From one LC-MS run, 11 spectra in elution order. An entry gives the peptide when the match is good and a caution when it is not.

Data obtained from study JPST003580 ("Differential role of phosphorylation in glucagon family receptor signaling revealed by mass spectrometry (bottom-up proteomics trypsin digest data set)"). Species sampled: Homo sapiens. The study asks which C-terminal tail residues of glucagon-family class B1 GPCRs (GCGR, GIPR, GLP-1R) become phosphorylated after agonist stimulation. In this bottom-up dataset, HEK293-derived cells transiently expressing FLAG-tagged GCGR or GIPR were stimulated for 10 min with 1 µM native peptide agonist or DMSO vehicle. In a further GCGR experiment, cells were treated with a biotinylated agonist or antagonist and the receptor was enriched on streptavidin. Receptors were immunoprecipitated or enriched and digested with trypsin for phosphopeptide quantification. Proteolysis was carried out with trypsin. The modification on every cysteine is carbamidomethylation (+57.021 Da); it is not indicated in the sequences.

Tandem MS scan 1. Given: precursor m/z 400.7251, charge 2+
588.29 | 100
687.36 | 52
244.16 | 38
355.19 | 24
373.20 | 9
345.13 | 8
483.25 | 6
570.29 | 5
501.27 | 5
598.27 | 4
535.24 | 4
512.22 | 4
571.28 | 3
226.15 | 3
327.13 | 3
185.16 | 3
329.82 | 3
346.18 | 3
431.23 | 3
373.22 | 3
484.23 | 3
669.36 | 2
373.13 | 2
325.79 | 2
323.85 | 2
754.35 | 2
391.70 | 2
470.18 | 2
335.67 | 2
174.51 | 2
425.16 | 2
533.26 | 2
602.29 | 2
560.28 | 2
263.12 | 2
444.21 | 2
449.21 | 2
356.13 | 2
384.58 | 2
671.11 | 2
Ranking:
1. LVSQEPK (confidence 0.99)
Assigned peaks:
185.16	a2
226.15	y2-H2O
244.16	y2
327.13	int(SQE-H2O)
335.67	y6-NH3++
345.13	int(SQE)
355.19	y3-H2O
373.20	y3
444.21	int(VSQE)
483.25	y4-H2O
484.23	y4-NH3
501.27	y4
570.29	y5-H2O
588.29	y5
669.36	y6-H2O
687.36	y6

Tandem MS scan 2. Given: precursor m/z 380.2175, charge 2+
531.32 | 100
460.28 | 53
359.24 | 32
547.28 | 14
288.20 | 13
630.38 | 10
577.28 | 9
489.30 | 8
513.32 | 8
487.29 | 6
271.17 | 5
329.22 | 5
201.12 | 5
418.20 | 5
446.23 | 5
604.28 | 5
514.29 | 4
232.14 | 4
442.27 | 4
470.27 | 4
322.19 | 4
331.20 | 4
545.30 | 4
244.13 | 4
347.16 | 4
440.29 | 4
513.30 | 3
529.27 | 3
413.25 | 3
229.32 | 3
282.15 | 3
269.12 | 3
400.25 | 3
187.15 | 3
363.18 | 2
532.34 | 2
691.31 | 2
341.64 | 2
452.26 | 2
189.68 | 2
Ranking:
1. EVATAIR (confidence 0.95)
Assigned peaks:
201.12	a2
244.13	int(ATA)
271.17	y2-NH3
288.20	y2
359.24	y3
460.28	y4
514.29	y5-NH3
531.32	y5
630.38	y6

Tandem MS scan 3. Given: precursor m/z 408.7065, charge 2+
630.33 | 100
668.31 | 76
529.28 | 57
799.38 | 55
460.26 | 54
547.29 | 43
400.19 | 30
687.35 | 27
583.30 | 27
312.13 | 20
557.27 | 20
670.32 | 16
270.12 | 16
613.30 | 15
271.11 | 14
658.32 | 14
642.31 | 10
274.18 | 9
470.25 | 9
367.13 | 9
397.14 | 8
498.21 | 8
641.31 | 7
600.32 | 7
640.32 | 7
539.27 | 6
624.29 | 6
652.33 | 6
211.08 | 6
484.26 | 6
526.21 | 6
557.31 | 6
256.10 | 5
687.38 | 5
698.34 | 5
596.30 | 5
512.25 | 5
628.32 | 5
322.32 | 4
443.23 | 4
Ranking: not identified

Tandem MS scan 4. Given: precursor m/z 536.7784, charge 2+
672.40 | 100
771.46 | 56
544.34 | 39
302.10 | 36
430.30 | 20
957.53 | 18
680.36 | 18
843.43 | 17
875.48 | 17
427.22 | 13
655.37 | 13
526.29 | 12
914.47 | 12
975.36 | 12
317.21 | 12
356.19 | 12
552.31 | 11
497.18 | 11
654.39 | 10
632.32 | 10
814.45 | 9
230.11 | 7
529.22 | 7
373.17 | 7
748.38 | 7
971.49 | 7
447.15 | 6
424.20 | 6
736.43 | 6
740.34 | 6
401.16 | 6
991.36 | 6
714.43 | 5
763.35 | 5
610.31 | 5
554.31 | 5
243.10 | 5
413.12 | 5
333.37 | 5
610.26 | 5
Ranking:
1. TGAYQYTIR (confidence 0.85)
2. another sequence or form (confidence 0.15)
Assigned peaks:
230.11	b3
552.31	y4
680.36	y5
843.43	y6
914.47	y7
971.49	y8

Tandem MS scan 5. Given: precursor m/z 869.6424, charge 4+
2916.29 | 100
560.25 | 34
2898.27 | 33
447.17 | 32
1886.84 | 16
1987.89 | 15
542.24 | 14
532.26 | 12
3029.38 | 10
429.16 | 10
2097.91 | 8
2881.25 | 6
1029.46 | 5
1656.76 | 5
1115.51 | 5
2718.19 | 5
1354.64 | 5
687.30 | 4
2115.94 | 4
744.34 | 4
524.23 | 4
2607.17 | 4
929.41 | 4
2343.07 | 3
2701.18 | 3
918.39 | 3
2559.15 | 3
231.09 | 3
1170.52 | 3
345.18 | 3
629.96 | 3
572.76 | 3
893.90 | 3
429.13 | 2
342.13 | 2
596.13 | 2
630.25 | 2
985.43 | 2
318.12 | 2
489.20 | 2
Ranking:
1. SETEIPTCGSALNQTTESSQSFVAVHHSEEGR (confidence 0.90)
Assigned peaks:
318.12	b3
429.16	b4-H2O
447.17	b4
532.26	a5
542.24	b5-H2O
560.25	b5
918.39	b8
985.43	y18-H2O++
1115.51	y20++
1354.64	y12
1656.76	y15
1886.84	y17
1987.89	y18
2097.91	y19-H2O
2115.94	y19
2343.07	y21
2607.17	b25-H2O
2701.18	y25-NH3
2718.19	y25
2881.25	b27-H2O
2898.27	y27-H2O
2916.29	y27
3029.38	y28

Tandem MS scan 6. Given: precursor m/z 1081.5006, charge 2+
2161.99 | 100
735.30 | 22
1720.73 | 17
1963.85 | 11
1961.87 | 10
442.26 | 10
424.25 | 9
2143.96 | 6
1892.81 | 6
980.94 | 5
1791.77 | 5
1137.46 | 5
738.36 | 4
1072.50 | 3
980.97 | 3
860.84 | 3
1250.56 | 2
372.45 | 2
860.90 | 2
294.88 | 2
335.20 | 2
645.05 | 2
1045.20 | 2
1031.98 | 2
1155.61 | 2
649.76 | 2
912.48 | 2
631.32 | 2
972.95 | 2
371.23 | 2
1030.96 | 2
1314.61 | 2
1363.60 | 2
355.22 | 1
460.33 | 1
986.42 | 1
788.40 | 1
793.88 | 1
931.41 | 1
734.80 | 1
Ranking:
1. VVATAPGCGVIECIPDCTSR (confidence 0.90)
Assigned peaks:
371.23	b4
424.25	b5-H2O
442.26	b5
735.30	y6
738.36	b8-H2O
912.48	b10
1031.98	y19++
1072.50	parent-H2O++
1137.46	y9
1250.56	y10
1314.61	b13
1720.73	y15
1791.77	y16
1892.81	y17
1963.85	y18
2161.99	parent

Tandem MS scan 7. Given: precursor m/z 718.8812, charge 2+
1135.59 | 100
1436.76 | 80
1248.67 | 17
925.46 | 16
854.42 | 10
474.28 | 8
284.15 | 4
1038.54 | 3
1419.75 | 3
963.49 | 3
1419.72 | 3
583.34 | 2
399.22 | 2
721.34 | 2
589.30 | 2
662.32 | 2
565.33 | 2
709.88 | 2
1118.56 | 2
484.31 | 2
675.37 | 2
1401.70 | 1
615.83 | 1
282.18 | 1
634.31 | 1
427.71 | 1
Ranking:
1. TSIPIAKICDYR (confidence 0.40)
2. TSIPIKAICDYR (confidence 0.35)
3. another sequence or form (confidence 0.25)
Two adjacent residues could be the other way round.
Assigned peaks (first sequence):
399.22	b4
427.71	y6++
565.33	b6-H2O
583.34	b6
615.83	y10-H2O++
709.88	parent-H2O++
854.42	y6
925.46	y7
1038.54	y8
1118.56	y9-NH3
1135.59	y9
1248.67	y10
1436.76	parent

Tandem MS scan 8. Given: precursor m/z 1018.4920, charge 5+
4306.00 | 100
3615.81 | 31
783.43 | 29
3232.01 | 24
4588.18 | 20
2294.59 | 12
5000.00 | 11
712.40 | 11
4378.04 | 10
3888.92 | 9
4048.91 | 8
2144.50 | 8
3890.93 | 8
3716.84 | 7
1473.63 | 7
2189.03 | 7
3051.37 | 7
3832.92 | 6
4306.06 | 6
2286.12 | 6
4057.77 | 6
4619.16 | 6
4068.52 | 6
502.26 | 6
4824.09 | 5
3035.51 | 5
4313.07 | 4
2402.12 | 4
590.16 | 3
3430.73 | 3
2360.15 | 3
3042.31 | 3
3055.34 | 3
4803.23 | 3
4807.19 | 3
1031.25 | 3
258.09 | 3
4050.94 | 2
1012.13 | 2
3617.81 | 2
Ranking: no confident match

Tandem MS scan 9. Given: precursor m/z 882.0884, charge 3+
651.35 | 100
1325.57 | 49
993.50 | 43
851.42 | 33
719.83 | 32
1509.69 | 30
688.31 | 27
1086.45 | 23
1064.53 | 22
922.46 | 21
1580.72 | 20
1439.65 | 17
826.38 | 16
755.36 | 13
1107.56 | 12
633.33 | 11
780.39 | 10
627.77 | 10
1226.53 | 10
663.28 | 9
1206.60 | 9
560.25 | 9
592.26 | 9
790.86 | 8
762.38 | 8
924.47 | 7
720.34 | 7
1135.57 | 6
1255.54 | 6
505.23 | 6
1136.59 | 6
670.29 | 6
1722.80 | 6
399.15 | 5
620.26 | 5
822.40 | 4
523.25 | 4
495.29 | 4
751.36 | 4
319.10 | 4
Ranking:
1. CGTLGAQPDGEPAALAAAAAAEPPFYK (confidence 0.99)
Assigned peaks:
319.10	b3
399.15	int(PDGE)
495.29	int(PAALAA)
560.25	b6
651.35	y5
670.29	b7-H2O
688.31	b7
762.38	y6-H2O
780.39	y6
851.42	y7
922.46	y8
993.50	y9
1064.53	y10
1086.45	b11
1135.57	y11
1206.60	y12
1325.57	b14
1509.69	b16
1580.72	b17
1722.80	b19

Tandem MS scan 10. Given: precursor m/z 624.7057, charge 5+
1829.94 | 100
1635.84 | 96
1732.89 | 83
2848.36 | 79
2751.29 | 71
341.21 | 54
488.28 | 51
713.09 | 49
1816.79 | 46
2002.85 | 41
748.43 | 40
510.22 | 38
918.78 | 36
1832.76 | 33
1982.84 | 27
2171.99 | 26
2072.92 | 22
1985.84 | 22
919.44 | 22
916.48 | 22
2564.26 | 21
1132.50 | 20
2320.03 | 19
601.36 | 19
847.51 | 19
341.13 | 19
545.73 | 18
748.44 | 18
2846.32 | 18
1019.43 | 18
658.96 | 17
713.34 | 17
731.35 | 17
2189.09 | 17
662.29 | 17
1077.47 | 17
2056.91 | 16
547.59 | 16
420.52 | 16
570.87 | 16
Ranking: no confident match

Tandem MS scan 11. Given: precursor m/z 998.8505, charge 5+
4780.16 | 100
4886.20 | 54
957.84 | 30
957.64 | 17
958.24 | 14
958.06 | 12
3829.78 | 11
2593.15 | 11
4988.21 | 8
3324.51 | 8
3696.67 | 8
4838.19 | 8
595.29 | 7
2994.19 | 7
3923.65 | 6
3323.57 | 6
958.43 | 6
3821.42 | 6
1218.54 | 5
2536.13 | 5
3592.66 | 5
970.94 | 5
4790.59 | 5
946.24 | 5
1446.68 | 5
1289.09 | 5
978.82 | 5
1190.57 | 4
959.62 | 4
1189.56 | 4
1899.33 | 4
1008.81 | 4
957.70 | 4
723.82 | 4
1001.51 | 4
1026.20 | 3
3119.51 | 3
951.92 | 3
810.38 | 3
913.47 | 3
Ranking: no confident match